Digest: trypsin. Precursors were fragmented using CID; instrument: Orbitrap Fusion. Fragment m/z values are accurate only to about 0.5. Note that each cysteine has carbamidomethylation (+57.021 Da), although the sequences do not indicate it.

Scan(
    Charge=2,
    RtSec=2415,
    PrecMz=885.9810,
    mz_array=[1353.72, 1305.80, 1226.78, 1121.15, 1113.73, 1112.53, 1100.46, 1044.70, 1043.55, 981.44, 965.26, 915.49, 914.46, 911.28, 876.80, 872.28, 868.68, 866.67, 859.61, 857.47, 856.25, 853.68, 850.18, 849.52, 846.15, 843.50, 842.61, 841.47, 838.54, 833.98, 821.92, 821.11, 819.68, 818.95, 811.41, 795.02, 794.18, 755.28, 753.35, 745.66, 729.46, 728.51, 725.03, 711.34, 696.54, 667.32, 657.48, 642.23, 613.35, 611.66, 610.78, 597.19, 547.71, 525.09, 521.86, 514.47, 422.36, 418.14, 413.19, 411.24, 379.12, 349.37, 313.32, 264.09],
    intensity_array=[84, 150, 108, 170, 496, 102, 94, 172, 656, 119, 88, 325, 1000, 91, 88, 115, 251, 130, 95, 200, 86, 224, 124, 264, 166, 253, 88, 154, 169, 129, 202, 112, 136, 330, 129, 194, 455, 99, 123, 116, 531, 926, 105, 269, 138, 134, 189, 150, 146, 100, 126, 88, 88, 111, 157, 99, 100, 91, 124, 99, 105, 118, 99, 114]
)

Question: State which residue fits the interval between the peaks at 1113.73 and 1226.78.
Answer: The gap amounts to 113.05; the matching residue is leucine or isoleucine (L/I) at residue mass 113.08.

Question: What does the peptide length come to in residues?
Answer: Residue count: 18.

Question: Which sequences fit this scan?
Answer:
1. AIGSESLAKGEPNVSVGR (high)

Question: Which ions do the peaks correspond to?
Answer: 914.46 = y9 | 728.51 = y7 | 1043.55 = b11 | 1113.73 = y11 | 794.18 = y16 2+ | 915.49 = y9 isotope | 711.34 = b8-H2O | 857.47 = y8 or b9 | 657.48 = y13 2+ | 1044.70 = b11 isotope | 521.86 = y10 2+ | 613.35 = y6-H2O | 1226.78 = y12 | 418.14 = y4 | 1353.72 = b14

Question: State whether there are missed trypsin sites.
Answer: 1 (after K9).

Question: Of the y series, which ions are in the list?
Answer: y4, y7, y9, y10, y11, y12, y13 and y16.